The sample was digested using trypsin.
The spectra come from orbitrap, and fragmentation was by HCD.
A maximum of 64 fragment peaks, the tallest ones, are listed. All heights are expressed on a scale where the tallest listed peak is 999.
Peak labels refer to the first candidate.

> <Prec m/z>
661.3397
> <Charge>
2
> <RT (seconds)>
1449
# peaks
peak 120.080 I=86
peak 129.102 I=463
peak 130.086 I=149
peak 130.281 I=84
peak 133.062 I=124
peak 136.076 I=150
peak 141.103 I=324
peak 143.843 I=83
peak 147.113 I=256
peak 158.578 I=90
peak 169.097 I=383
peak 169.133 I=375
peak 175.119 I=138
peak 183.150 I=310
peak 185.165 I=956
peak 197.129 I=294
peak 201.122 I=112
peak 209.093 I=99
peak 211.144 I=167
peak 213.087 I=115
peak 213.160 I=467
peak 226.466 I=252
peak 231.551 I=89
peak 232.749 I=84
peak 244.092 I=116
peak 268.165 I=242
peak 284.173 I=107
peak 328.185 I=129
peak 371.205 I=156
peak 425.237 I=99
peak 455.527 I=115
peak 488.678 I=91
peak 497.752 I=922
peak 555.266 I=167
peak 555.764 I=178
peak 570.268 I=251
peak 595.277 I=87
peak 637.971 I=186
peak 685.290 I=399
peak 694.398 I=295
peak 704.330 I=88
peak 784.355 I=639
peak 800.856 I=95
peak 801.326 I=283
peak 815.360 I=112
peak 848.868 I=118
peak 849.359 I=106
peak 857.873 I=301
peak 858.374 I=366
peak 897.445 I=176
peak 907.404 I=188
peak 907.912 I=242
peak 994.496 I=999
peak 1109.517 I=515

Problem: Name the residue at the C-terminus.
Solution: Arginine, symbol R.

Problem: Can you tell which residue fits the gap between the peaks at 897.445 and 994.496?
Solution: Peak-to-peak difference 97.051; matches proline (P), residue mass 97.053.

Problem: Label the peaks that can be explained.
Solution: 175.119 (y1); 570.268 (y4); 685.290 (y5); 784.355 (y6); 897.445 (y7); 994.496 (y8); 497.752 (y8^2+); 1109.517 (y9); 555.266 (y9^2+); 213.160 (b2); 328.185 (b3); 425.237 (b4); 185.165 (a2); 183.150 (internal PI-CO); 211.144 (internal PI); 213.087 (internal DP); 555.764 (y9^2+ M+1)

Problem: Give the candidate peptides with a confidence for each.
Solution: VLDPIVDEHER, 0.99

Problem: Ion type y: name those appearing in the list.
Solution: y1, y4, y5, y6, y7, y8 and y9.